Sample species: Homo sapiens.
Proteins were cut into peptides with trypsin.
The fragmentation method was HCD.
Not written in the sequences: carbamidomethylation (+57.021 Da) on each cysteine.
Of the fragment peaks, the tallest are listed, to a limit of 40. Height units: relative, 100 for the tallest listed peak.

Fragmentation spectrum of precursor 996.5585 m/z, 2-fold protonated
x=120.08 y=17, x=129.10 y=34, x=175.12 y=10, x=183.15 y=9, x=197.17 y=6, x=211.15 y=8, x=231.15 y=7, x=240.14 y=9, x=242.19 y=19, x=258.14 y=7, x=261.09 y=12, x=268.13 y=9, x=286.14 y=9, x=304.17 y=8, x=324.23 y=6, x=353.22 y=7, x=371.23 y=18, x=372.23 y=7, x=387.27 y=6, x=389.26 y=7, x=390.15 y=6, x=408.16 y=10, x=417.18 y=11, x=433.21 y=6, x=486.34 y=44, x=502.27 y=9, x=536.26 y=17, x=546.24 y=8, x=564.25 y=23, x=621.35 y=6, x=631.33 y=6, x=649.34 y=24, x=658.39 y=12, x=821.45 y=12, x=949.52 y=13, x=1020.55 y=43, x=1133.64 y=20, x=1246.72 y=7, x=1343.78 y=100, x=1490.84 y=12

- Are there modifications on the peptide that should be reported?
  Nope.

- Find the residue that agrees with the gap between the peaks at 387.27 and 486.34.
  Peak-to-peak difference 99.07; matches valine (V), residue mass 99.07.

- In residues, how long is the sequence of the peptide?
  It has 17 residues.

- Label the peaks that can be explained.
  y(1) = 175.12 | y(3) = 387.27 | y(4) = 486.34 | y(6) = 658.39 | y(7) = 821.45 | y(8) = 949.52 | y(9) = 1020.55 | y(10) = 1133.64 | y(11) = 1246.72 | y(12) = 1343.78 | y(13) = 1490.84 | b(2) = 242.19 | b(3) = 371.23 | b(4) = 502.27 | b(5) = 649.34 | b(3)-H2O = 353.22 | b(5)-H2O = 631.33 | a(5) = 621.35 | int. PI-CO = 183.15 | int. PI = 211.15 | int. KE-H2O = 240.14 | int. KE = 258.14 | int. EM = 261.09 | int. PII = 324.23 | int. EMF-H2O = 390.15 | int. EMF = 408.16 | int. KEMF = 536.26 | imm(F) = 120.08

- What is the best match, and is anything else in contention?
  1) LKEMFPIIAQYGDVLVR (almost certain, 99%)

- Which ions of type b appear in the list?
  b2, b3, b4 and b5.